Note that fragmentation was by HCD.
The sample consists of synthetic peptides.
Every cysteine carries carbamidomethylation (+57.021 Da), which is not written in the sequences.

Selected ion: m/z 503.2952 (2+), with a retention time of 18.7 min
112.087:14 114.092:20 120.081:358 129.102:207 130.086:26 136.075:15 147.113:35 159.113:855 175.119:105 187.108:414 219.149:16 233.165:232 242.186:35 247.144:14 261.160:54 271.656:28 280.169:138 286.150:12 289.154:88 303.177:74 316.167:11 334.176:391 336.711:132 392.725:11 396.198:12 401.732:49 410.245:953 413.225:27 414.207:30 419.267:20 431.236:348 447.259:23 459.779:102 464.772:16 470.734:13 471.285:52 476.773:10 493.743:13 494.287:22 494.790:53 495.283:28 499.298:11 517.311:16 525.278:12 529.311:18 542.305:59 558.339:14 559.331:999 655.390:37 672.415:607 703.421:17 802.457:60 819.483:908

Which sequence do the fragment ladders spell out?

The precursor sits at m/z 503.2952 with charge 2+, so the neutral mass is 1004.576 Da.

y series | from C-terminus | start H2O + H+ (19.018):
y1 175.119: +156.101 = R
y2 303.177: +128.058 = Q
y3 431.236: +128.059 = Q
y4 559.331: +128.095 = K
y5 672.415: +113.084 = L/I
y6 819.483: +147.068 = F
Last y -> MH+ (whole peptide): 186.10 = a gap (could be S + V, in either order)

For the b series, read from the N-terminus and start from a proton (1.007):
b2 187.108: +186.101 = a gap (could be S + V, in either order)
b3 334.176: +147.068 = F
b4 447.259: +113.083 = L/I

What the steps support is <gap 186.101>FLKQQR; they leave the rest open. Any L could be I.

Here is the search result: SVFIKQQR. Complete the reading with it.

SV accounts for the 186.101 gap (calc. 186.100).
Whole peptide: calculated 1004.577 Da, measured 1004.576.

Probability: 0.99
Ions assigned: y4 (559.331), y6^2+ (410.245), y6 (819.483), a2 (159.113), y5 (672.415), b2 (187.108), b3 (334.176), immonium F (120.081), y3 (431.236), internal FI-CO (233.165), y4^2+ (280.169), y5^2+ (336.711), y1 (175.119), y7^2+ (459.779), y2 (303.177), y6-NH3 (802.457), y4-NH3 (542.305), internal FI (261.160), y6-NH3^2+ (401.732), y5-NH3 (655.390), internal IK (242.186), y3-NH3 (414.207), y4-NH3^2+ (271.656), y3-H2O (413.225), b4 (447.259), parent-H2O^2+ (494.287), a4 (419.267), internal VF-CO (219.149), internal FIKQ (517.311), immonium R-NH3 (112.087), internal VF (247.144), y2-NH3 (286.150), b3-H2O (316.167)